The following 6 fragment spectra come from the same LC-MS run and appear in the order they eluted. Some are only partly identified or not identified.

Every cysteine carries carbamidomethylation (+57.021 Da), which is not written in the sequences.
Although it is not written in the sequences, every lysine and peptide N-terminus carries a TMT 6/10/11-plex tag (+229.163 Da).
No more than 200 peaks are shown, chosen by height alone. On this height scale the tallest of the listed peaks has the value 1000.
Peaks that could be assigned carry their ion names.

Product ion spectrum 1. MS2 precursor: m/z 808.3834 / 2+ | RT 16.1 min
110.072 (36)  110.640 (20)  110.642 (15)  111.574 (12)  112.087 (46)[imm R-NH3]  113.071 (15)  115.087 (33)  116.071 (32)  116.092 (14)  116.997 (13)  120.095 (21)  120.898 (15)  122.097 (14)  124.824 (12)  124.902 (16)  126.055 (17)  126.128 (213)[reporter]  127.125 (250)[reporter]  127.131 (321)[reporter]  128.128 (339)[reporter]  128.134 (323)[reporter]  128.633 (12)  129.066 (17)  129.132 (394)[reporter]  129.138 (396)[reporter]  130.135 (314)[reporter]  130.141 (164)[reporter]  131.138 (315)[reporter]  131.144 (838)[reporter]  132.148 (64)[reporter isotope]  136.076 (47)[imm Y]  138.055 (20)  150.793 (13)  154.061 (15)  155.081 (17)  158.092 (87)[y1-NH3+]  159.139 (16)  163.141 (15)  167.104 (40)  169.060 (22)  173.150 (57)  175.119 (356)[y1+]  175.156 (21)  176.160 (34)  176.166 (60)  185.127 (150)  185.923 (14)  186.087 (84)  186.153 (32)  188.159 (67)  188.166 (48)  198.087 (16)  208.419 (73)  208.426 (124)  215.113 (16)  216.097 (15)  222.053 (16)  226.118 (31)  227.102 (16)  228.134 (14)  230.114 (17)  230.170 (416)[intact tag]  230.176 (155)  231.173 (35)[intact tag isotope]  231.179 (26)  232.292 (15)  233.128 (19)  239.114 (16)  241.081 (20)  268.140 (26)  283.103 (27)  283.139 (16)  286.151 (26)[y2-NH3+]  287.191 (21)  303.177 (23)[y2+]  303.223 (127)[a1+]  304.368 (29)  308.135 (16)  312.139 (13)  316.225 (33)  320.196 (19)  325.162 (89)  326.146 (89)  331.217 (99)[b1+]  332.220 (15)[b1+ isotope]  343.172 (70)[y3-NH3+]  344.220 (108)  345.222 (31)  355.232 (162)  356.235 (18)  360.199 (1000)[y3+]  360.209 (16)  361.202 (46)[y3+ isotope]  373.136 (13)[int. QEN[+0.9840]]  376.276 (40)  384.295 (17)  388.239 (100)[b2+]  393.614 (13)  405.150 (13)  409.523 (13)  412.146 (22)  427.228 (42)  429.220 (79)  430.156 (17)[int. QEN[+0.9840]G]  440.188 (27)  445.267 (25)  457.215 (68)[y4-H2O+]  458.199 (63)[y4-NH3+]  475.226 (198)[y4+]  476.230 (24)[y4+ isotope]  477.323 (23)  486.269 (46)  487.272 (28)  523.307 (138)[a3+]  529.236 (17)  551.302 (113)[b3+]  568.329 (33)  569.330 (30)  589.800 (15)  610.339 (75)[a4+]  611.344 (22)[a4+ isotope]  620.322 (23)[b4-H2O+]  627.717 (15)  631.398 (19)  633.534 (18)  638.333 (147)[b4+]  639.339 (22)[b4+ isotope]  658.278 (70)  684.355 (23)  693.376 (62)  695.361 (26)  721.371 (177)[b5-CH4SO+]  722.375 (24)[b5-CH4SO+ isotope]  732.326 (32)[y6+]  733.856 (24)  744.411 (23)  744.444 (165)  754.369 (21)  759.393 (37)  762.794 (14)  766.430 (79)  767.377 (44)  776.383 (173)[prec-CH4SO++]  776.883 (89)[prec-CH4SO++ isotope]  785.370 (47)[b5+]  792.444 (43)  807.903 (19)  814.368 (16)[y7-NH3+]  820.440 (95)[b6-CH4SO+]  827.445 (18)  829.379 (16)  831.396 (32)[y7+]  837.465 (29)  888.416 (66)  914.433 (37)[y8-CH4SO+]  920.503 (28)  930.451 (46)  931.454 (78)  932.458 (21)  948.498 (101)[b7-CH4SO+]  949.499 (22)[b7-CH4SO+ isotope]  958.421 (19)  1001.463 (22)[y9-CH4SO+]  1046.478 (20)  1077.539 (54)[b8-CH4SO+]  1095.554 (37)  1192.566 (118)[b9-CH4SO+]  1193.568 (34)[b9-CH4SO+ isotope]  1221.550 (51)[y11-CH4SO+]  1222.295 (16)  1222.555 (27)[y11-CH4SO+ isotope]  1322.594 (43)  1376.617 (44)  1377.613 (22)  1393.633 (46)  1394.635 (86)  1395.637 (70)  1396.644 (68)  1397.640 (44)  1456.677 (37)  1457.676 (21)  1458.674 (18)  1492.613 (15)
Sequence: TGYSM[+15.9949]VQEN[+0.9840]GQR
Conf.: 99%
Other possibilities: none
Elemental formula: C63[13C]4H107N18[15N]O25S
Cleavages seen: 10 of 11
Protein match: RNA-binding protein 47 (RBM47, A0AV96)

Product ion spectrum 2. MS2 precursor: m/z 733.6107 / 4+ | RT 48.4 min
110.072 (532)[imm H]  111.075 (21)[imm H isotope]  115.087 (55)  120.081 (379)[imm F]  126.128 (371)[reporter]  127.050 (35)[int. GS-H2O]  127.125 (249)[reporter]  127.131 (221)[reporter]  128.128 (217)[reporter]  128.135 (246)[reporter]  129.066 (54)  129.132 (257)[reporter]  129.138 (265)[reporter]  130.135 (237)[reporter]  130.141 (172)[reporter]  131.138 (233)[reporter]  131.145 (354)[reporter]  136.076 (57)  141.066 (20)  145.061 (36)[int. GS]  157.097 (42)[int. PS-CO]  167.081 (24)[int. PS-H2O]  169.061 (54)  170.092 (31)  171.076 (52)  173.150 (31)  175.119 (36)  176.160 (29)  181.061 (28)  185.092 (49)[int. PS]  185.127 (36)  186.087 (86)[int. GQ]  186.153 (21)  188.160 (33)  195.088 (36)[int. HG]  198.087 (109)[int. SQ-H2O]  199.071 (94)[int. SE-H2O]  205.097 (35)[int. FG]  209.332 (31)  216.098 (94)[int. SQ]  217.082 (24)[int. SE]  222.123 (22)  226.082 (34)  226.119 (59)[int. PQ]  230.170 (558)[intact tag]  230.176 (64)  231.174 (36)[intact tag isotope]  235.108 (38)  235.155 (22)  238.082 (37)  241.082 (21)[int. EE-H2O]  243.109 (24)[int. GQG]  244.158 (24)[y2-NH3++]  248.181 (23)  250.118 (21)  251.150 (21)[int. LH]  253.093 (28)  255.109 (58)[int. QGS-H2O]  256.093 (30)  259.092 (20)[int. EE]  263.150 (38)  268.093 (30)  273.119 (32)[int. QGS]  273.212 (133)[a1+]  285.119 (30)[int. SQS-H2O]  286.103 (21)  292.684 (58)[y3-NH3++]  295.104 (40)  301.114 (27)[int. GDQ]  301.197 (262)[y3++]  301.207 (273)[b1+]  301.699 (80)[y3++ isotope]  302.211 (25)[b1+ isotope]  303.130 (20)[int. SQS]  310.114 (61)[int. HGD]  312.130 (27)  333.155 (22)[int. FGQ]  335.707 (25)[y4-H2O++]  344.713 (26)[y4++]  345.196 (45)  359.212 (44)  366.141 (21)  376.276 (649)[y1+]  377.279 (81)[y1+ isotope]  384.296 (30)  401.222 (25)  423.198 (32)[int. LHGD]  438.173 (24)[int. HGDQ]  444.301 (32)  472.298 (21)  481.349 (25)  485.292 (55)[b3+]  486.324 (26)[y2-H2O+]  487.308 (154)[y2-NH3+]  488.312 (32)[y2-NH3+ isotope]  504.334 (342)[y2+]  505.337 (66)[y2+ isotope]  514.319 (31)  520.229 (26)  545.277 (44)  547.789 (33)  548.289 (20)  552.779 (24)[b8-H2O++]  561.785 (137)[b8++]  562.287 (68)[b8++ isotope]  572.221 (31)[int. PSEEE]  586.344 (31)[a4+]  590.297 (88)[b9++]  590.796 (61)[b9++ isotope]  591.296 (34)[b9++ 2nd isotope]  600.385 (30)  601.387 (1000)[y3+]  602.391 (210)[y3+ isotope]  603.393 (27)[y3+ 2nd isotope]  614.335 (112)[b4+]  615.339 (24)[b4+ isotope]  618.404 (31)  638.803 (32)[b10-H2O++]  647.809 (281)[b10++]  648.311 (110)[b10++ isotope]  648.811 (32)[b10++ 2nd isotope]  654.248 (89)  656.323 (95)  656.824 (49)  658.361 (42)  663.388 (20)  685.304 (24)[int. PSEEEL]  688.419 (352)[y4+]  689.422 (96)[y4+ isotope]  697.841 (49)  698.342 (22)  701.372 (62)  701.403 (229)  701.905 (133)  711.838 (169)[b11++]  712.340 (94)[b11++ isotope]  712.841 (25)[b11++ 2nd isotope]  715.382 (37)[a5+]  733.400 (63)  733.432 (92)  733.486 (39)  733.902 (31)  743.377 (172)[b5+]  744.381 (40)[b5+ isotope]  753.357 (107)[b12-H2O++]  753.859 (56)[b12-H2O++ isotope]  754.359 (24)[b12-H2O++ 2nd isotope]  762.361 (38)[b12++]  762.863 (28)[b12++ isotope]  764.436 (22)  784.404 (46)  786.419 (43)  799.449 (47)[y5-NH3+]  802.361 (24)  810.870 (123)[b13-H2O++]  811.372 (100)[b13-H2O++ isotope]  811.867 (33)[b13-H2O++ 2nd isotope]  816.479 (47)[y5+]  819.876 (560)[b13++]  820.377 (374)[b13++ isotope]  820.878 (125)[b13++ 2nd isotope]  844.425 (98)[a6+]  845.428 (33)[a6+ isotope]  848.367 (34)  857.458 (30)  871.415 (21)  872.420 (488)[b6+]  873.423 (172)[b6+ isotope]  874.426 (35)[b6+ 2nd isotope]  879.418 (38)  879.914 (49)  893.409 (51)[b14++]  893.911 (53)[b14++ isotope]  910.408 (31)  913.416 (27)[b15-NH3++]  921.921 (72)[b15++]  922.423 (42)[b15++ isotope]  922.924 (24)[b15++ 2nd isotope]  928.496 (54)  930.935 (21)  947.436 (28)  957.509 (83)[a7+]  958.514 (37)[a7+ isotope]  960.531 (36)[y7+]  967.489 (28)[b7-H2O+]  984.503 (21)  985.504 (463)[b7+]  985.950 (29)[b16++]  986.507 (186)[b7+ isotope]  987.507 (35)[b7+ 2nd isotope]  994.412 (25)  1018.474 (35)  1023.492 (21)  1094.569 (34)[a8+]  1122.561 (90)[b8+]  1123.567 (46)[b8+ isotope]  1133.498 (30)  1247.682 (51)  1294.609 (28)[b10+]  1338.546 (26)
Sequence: APSEEELHGDQTDFGQGSQSPQK as its M+1 isotope
Conf.: 99%
Other possibilities: none
Elemental formula: C118[13C]8H194N32[15N]2O46
Cleavages seen: 20 of 22
Protein match: Protein phosphatase Slingshot homolog 3 (SSH3, Q8TE77)

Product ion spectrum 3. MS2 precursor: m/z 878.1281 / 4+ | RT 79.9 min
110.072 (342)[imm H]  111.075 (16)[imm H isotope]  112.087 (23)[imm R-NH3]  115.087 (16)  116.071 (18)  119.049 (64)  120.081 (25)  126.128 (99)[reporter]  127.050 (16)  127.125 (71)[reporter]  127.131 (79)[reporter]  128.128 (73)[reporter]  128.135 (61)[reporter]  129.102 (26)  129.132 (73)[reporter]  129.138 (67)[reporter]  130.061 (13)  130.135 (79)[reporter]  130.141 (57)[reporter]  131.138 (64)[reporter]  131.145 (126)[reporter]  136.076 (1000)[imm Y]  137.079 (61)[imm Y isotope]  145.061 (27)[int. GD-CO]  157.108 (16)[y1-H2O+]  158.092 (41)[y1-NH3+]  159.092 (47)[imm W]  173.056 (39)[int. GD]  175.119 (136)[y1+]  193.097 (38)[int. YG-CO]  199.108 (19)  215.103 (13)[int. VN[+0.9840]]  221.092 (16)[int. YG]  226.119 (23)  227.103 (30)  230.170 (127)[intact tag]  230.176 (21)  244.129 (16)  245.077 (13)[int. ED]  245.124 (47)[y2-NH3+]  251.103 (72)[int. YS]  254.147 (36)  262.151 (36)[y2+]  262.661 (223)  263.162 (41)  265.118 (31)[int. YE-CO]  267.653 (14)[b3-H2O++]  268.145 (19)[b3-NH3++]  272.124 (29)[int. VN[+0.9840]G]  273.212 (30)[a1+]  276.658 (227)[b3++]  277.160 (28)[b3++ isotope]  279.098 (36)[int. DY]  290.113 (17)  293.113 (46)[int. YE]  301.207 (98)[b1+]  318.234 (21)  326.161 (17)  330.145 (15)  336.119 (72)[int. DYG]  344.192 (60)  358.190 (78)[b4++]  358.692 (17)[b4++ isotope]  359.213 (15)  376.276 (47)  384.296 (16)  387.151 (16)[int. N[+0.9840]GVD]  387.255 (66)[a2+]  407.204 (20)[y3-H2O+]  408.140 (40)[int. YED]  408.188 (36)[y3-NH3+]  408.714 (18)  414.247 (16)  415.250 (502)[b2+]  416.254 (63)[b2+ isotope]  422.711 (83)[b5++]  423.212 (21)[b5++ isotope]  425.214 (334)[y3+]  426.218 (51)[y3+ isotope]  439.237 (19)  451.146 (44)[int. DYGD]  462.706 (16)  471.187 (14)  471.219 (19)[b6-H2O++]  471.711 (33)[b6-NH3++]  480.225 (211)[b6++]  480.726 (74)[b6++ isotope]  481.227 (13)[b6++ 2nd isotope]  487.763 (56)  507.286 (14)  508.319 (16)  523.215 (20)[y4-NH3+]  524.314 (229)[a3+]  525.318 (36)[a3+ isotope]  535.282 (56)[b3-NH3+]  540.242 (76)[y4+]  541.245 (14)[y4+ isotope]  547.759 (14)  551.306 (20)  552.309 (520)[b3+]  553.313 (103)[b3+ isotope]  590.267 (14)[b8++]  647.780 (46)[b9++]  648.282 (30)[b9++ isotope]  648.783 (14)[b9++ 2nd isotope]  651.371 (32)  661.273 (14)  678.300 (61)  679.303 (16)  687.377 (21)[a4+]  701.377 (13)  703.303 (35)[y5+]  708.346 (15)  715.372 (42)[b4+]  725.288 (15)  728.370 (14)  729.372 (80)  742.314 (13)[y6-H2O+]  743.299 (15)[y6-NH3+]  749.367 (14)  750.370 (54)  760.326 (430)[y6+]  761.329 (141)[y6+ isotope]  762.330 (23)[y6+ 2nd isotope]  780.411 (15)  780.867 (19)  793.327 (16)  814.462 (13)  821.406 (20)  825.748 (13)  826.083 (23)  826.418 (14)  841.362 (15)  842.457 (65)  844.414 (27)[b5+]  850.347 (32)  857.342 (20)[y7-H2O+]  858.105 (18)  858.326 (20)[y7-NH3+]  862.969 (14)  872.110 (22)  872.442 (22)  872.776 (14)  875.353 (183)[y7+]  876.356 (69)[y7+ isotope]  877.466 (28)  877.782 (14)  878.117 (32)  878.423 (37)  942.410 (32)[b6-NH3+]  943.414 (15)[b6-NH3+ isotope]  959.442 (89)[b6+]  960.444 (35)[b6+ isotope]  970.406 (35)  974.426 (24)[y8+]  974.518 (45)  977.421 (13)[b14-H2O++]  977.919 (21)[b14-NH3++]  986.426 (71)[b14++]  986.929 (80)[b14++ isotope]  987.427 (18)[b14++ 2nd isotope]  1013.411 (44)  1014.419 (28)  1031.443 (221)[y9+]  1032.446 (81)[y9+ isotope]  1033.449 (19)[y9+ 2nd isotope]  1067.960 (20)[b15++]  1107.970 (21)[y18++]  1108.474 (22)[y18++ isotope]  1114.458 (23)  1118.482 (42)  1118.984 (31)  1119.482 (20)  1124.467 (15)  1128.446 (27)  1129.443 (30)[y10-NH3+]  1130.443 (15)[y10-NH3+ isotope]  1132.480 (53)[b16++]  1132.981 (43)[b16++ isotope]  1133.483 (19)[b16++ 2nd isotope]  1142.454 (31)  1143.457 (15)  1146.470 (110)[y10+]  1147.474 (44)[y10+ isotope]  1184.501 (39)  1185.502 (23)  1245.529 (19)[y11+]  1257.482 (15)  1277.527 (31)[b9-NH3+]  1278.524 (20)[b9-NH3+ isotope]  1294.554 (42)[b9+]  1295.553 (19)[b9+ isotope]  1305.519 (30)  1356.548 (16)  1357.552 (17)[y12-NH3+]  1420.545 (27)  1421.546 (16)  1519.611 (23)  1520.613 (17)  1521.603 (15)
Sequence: ANHYEDYGDYWRGDYEVN[+0.9840]GVDGYDYSR as its M+1 isotope
Conf.: 90%
Other possibilities: none
Elemental formula: C153[13C]4H207N38[15N]O54
Cleavages seen: 21 of 26
Protein match: Angiotensin-converting enzyme 2 (ACE2, Q9BYF1)

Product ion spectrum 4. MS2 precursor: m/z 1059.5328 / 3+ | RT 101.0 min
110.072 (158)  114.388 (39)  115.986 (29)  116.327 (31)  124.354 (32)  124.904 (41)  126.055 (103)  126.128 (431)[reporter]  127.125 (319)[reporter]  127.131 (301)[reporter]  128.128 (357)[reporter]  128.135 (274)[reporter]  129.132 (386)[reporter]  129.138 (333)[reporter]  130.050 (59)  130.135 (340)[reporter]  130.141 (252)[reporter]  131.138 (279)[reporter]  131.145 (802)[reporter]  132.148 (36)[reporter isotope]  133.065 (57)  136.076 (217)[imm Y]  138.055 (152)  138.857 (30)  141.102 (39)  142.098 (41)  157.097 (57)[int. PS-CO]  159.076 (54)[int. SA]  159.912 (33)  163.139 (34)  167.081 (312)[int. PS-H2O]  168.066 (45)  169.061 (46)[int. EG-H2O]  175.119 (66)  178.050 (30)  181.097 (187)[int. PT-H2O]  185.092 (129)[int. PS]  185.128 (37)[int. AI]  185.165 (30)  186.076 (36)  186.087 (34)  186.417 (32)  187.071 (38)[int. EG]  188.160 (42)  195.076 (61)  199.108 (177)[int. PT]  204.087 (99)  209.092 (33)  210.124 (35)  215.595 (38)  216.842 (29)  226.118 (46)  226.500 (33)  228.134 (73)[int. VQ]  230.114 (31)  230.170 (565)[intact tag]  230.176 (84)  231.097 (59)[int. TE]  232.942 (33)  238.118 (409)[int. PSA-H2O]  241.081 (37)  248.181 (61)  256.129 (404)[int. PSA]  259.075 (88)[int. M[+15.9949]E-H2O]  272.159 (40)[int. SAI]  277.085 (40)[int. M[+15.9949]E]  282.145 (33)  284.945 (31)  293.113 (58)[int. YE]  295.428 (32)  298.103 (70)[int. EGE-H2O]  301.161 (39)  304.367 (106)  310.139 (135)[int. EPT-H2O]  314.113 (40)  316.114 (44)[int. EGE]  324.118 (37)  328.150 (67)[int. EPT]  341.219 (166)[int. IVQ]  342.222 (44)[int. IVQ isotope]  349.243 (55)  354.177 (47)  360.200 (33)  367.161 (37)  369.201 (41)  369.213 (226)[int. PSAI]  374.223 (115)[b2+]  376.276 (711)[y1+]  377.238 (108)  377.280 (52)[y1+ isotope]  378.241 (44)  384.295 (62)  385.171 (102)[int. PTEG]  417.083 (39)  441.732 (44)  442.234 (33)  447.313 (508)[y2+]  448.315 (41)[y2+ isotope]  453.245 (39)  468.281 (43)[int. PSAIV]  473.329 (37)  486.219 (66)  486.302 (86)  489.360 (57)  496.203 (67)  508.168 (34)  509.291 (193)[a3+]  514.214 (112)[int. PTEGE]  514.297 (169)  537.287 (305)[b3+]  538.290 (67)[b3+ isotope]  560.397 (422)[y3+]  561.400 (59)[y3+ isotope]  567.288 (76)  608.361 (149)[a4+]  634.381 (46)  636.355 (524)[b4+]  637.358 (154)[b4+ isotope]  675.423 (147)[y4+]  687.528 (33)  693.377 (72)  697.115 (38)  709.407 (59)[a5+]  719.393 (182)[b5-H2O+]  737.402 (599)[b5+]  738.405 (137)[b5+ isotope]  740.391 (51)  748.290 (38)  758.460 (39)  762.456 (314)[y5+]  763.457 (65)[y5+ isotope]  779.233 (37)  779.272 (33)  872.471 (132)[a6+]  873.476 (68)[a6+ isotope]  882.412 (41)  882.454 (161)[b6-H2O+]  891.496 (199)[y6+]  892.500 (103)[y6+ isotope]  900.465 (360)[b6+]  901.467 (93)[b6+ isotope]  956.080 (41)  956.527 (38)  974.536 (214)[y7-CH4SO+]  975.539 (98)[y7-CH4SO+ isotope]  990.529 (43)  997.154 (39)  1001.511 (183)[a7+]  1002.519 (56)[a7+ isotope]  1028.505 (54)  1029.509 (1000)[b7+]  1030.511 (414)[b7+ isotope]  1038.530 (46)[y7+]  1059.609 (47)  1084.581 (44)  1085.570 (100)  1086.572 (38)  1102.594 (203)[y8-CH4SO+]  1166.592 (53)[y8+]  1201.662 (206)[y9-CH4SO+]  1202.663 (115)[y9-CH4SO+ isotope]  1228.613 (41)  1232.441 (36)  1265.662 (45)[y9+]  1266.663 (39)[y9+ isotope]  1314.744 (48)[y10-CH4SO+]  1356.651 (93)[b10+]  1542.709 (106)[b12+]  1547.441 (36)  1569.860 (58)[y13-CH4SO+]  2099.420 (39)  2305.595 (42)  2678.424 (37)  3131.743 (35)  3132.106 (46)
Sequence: GSYVTYEPTEGEPSAIVQM[+15.9949]ESDLAK as its M+1 isotope
Conf.: 99%
Other possibilities: none
Elemental formula: C133[13C]8H221N29[15N]2O49S
Cleavages seen: 17 of 24
Protein match: Small cell adhesion glycoprotein (SMAGP, Q0VAQ4)

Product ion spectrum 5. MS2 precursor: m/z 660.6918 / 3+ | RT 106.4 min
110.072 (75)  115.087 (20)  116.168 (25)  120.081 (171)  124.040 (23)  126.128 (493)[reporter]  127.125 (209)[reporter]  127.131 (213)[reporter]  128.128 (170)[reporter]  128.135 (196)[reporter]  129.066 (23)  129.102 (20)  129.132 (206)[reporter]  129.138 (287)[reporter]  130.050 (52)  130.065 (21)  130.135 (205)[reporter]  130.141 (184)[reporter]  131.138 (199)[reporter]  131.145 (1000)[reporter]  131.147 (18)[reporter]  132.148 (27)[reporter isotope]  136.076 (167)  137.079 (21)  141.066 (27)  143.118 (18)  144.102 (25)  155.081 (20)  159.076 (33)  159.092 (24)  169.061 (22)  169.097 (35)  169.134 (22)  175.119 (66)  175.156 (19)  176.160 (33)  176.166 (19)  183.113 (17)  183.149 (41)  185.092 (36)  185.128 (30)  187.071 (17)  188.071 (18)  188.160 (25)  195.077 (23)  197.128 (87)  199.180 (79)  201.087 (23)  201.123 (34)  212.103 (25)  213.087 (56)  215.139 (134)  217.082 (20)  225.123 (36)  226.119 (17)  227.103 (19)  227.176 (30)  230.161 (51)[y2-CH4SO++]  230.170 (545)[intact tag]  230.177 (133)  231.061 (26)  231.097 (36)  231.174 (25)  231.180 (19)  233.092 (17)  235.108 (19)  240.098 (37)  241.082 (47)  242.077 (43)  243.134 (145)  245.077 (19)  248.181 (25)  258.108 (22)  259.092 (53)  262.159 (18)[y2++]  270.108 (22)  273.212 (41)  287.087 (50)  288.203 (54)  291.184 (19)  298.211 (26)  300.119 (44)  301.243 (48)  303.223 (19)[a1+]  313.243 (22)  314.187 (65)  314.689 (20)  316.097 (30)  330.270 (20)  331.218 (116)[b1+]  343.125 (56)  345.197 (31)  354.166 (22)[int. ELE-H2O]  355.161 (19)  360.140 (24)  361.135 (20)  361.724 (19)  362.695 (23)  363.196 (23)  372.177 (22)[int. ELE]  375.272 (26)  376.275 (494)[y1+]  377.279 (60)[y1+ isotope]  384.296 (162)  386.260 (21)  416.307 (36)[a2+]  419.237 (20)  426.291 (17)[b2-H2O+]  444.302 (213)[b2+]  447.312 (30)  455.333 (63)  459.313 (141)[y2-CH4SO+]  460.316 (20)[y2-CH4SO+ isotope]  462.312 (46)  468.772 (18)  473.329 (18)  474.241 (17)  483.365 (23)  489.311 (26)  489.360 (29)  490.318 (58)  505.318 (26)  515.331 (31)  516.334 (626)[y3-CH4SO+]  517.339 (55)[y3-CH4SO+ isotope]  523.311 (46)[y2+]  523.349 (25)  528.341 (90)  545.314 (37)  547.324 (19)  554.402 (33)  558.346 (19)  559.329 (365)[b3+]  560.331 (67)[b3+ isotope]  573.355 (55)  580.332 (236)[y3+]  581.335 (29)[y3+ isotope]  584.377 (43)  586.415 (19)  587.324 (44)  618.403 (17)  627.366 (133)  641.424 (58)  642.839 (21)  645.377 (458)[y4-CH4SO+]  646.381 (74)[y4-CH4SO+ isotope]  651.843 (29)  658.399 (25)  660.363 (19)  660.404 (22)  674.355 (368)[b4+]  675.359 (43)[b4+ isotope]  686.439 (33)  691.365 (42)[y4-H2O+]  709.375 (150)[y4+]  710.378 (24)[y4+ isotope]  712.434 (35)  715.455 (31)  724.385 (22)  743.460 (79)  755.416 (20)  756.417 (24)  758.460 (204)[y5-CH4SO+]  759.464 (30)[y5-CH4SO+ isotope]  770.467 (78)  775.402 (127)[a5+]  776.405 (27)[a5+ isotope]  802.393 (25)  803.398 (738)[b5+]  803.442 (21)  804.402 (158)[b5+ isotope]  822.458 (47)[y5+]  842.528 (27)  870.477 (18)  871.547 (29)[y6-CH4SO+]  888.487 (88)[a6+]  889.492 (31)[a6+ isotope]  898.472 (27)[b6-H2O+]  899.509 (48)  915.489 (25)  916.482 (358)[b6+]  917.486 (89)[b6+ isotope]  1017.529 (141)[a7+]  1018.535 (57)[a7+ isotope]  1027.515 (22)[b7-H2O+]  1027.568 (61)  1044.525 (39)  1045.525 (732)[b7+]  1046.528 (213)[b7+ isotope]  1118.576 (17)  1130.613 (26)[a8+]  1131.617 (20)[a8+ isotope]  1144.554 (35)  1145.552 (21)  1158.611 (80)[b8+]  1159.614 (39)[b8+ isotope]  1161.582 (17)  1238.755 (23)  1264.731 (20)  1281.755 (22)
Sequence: TLN[+0.9840]DELEIIEGM[+15.9949]K
Conf.: 99%
Other possibilities: none
Elemental formula: C80[13C]8H148N16[15N]2O30S
Cleavages seen: 12 of 12
Protein match: 60 kDa heat shock protein, mitochondrial (HSPD1, P10809)

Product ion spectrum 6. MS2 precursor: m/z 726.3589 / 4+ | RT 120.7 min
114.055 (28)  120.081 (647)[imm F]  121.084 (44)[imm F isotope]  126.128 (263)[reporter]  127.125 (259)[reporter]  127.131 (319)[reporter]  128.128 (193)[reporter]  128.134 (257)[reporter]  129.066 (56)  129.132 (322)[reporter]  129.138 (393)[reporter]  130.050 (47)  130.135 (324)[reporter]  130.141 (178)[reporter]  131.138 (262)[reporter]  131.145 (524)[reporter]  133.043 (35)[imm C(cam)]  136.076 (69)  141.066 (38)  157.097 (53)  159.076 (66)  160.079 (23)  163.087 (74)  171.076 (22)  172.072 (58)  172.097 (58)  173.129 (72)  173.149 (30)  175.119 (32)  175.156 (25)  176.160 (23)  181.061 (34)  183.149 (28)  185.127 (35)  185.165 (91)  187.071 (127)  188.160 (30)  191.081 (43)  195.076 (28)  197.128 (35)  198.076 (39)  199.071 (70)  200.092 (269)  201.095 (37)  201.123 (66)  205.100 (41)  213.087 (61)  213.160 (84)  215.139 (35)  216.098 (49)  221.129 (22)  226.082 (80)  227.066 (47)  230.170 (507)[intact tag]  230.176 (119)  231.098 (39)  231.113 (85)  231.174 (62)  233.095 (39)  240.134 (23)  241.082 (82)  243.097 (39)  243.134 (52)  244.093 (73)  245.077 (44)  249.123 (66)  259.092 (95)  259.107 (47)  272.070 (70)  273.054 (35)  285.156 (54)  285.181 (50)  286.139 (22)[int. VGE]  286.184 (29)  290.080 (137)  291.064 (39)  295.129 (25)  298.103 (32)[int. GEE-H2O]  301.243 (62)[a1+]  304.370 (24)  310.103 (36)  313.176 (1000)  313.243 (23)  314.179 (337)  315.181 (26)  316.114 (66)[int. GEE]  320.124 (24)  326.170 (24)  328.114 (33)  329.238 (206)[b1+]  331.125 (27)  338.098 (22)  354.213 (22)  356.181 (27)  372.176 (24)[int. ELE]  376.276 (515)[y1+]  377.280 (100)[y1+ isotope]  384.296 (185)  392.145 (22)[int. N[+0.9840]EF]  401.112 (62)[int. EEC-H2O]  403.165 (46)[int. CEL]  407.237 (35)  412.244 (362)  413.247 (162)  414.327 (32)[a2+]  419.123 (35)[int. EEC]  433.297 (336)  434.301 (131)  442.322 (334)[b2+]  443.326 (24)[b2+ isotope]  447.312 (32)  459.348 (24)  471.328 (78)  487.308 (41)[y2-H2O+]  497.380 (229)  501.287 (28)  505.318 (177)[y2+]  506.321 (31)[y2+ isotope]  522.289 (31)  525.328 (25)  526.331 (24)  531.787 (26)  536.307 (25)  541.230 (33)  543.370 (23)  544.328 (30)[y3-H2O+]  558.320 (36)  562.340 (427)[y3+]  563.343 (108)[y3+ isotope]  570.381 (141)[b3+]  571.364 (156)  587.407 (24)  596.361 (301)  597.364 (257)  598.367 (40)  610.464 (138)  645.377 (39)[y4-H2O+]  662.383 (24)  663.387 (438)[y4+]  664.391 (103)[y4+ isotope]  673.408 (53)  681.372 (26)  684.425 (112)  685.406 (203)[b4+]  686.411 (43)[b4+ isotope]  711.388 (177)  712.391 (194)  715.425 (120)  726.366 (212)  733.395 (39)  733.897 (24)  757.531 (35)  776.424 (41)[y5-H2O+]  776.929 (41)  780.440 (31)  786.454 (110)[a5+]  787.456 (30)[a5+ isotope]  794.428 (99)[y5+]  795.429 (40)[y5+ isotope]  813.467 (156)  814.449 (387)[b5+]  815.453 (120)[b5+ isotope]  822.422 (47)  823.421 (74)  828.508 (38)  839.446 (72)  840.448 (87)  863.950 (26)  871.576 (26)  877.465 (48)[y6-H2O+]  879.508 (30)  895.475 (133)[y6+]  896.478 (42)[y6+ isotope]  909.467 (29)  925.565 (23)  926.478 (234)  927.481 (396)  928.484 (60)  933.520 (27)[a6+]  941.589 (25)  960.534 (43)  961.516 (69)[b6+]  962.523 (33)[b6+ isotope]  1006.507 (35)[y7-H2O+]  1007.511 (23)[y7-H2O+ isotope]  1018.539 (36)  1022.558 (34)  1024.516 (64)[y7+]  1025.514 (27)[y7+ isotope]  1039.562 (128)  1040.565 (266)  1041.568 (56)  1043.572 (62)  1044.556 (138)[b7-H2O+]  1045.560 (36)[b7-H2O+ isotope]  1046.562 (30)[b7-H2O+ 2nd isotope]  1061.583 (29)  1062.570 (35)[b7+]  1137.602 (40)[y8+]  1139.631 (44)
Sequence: VIQN[+0.9840]EFTVGEECELETMTGEK
Conf.: 60%
Other possibilities: VIQ[+0.9840]NEFTVGEECELETMTGEK (confidence 35%)
The site of the modification is ambiguous.

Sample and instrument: Organism(s): Homo sapiens. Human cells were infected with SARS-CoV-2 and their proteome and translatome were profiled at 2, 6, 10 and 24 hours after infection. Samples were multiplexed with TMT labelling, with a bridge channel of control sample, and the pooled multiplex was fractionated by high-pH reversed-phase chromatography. Experimental condition: run type: fraction series; material: cells; fraction: 2. The peptides result from digestion with trypsin. MS2 spectra: HCD, acquired on Q Exactive HF.